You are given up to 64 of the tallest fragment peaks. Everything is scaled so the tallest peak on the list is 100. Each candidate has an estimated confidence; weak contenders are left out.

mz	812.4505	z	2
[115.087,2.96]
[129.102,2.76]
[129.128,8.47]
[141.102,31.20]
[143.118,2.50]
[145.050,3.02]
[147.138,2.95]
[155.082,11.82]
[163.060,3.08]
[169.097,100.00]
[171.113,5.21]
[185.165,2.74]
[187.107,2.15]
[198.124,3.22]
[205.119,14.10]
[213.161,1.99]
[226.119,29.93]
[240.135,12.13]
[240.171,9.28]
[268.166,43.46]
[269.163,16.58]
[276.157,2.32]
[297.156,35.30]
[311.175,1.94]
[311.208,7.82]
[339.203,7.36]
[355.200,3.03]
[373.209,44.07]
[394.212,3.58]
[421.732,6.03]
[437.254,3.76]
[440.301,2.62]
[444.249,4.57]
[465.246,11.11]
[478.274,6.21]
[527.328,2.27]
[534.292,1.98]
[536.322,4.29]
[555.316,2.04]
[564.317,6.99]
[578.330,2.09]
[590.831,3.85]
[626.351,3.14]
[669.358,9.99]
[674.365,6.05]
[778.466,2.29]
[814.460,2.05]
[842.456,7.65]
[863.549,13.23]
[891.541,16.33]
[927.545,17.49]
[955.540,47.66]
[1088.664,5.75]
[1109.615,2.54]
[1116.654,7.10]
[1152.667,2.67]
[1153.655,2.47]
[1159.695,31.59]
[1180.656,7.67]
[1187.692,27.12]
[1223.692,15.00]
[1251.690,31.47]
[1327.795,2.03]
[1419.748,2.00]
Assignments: 205.12 y2 +VS | 276.16 y3 +A | 373.21 y4 +P | 444.25 y5 +A | 669.36 y8 +PGA | 213.16 b2 +VI | 440.30 b4 +AR | 527.33 b5 +S | 674.37 b6 +M(+15.99) | 842.46 b8 +PA | 421.73 b8(2+) | 955.54 b9 +L | 478.27 b9(2+) | 1109.62 b11 +PG | 555.32 b11(2+) | 1180.66 b12 +A | 590.83 b12(2+) | 1251.69 b13 +A | 626.35 b13(2+) | 187.11 y2-H2O | 355.20 y4-H2O | 891.54 b9-CH4SO | 1116.65 b12-CH4SO | 1187.69 b13-CH4SO | 185.17 a2 | 814.46 a8 | 927.55 a9 | 1223.69 a13 | 226.12 PGA internal | 240.14 AAP internal | 268.17 LPG internal | 297.16 PGAA internal | 339.20 ALPG internal | 394.21 PGAAP internal | 465.25 PGAAPA internal
Shortlist: {"VIARSM(+15.99)PALPGAAPAVS": 0.99}
Molecular formula: C71H122N20O21S
Error: +3.1 ppm
Intensity explained: 60%
Bonds covered: 11 of 16
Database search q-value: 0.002
Source protein: NADH-quinone oxidoreductase, membrane subunit M (nuoM, A0A0K2G7P2)
Termini: one end was not made by the enzyme
Stretches of unproven order: V1-I2, A3-R4, P7-A8, P10-G11, V16-S17

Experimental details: Origin (species): Nitrospira moscoviensis. Sample conditions: strain: M-1; genome: NZ_CP011801.1; material: cells; medium: NOB mineral salts medium with nitrite; setting: membrane bioreactor, steady state; extract: membrane protein fraction (DDM solubilised). The digesting enzyme was trypsin. MS/MS acquired on Q Exactive.